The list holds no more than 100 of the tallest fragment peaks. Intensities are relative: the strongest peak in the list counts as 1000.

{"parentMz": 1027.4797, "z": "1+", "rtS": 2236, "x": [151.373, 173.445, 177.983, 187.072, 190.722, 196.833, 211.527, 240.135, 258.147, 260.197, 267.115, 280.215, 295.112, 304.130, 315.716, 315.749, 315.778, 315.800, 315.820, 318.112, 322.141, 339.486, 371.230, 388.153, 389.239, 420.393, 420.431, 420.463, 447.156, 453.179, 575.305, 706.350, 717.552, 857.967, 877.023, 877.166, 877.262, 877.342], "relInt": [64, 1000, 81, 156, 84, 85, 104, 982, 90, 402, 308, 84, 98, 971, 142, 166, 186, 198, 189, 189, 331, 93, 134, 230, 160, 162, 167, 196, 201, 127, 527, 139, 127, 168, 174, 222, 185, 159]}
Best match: GTYMGEEKL
Estimated confidence: 0.99
PTMs: none
Precursor mass error: +3.1 ppm
Intensity explained: 20%
Source protein: Exosome complex component RRP4 (EXOSC2, Q13868)
Organism: Homo sapiens
Residues the ladder does not order: G1-Y3, G5-E6, K8-L9
Assigned peaks: 260.20 is y2; 322.14 is b3; 371.23 is y3-H2O; 389.24 is y3; 453.18 is b4; 575.31 is y5; 706.35 is y6

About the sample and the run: Biological source: Homo sapiens. No enzymatic digestion preceded the measurement of these peptides. Spectra from Orbitrap Fusion.